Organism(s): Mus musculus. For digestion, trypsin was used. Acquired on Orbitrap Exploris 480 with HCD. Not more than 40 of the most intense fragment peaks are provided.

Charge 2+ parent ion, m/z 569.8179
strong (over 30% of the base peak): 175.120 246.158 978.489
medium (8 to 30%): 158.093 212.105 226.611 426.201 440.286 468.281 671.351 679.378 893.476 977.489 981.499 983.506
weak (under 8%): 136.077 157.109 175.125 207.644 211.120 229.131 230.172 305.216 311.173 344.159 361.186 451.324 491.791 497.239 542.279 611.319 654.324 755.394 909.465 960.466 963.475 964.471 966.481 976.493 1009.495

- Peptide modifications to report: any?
  Yes - a TMTpro tag on the N-terminus.

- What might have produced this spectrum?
  - (tmtpro)-YPNVDAR - confident

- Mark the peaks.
  136.077 is imm. Y, 157.109 is y1-H2O, 158.093 is y1-NH3, 175.120 is y1, 212.105 is internal-PN, 229.131 is y2-NH3, 246.158 is y2, 305.216 is cleaved tag, 311.173 is internal-PNV, 344.159 is y3-NH3, 361.186 is y3, 426.201 is internal-PNVD, 440.286 is a1, 468.281 is b1, 497.239 is internal-PNVDA, 654.324 is y6-NH3, 671.351 is y6, 679.378 is b3, 893.476 is b5

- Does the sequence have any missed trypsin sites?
  No missed sites.